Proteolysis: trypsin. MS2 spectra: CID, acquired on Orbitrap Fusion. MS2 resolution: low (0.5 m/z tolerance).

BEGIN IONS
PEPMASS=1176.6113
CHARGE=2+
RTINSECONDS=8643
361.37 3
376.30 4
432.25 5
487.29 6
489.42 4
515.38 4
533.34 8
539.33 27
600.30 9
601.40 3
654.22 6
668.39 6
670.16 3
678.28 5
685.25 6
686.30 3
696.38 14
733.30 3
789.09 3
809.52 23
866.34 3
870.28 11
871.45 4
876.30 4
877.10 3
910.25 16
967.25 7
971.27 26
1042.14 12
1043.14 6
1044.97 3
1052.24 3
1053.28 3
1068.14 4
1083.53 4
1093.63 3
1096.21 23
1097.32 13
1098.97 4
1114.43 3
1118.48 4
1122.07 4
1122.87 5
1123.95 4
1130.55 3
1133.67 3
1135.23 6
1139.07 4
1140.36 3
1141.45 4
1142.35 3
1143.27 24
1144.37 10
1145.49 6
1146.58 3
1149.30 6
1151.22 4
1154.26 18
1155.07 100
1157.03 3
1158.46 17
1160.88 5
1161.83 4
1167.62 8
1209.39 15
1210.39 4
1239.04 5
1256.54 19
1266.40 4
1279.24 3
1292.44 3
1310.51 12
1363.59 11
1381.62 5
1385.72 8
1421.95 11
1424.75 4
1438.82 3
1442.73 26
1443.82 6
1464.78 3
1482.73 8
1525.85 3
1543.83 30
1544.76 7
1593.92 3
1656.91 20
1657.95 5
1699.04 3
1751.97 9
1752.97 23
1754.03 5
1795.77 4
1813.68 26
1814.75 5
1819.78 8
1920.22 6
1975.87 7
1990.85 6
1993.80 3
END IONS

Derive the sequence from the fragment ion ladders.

For the precursor at m/z 1176.6113 in charge state 2+, the neutral mass is 2351.208 Da.

y series, read from the C-terminus, beginning at water plus a proton (19.018):
y1 376.30: +357.28 = K(+229.16)
y2 539.33: +163.03 = Y
y3 654.22: +114.89 = D
y5 870.28: +216.06 = tentatively D + T, or E + S, order unknown
y6 971.27: +100.99 = T
y7 1042.14: +70.87 = A
y8 1143.27: +101.13 = T
y9 1256.54: +113.27 = L/I
y10 1385.72: +129.18 = E
y11 1442.73: +57.01 = G
y12 1543.83: +101.10 = T
y13 1656.91: +113.08 = L/I
y14 1819.78: +162.87 = Y
Gap from the last y ion to MH+: 532.44 = tentatively F + R, or M(+15.99) + R, after taking off the terminal +229.16, order unknown

b series, read from the N-terminus, starting from a proton (1.007):
b2 432.25: +431.24 = tentatively A + M, or D + S, or T + T, after taking off the terminal +229.16, order unknown
b3 533.34: +101.09 = T
b4 696.38: +163.04 = Y
b5 809.52: +113.14 = L/I
b6 910.25: +100.73 = T
b7 967.25: +57.00 = G
b8 1096.21: +128.96 = E
b9 1209.39: +113.18 = L/I
b10 1310.51: +101.12 = T
b11 1381.62: +71.11 = A
b12 1482.73: +101.11 = T
b ion 1813.68: +330.95 = an open gap
Delta (MH+ - H2O - last b): 520.52 = tentatively K(+229.16) + Y, order unknown

The steps fix <gap 431.24>TYLTGELTAT<gap 216.06>DYK[TMT6plex], where a mass stands for residues that they leave open. Leu and Ile weigh the same, so both are written L.

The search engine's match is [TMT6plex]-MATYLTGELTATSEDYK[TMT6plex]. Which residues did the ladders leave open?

The gap of 431.24 is [TMT6plex]-MA, calculated 431.241.
The gap of 216.06 is SE, calculated 216.075.
The whole peptide comes to 2351.197 Da, against 2351.208 measured.

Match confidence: 99%
Assigned peaks:
- y12, 1543.83
- y2, 539.33
- y11, 1442.73
- b15, 1813.68
- y6, 971.27
- y8, 1143.27
- b5, 809.52
- b8, 1096.21
- y13, 1656.91
- y9, 1256.54
- b6, 910.25
- b9, 1209.39
- b4, 696.38
- b8 M+1, 1097.32
- y7, 1042.14
- b10, 1310.51
- y5, 870.28
- b11-H2O, 1363.59
- y8 M+1, 1144.37
- b3, 533.34
- y10, 1385.72
- parent-H2O 2+, 1167.62
- b12, 1482.73
- y14, 1819.78
- y12 M+1, 1544.76
- b7, 967.25
- y11 M+1, 1443.82
- y7 M+1, 1043.14
- y3, 654.22
- b15 M+1, 1814.75
- b2, 432.25
- y13 M+1, 1657.95
- b11, 1381.62
- b4-H2O, 678.28
- y1, 376.30
- b15-H2O, 1795.77
- b9 M+1, 1210.39
- y5 M+1, 871.45
- b10-H2O, 1292.44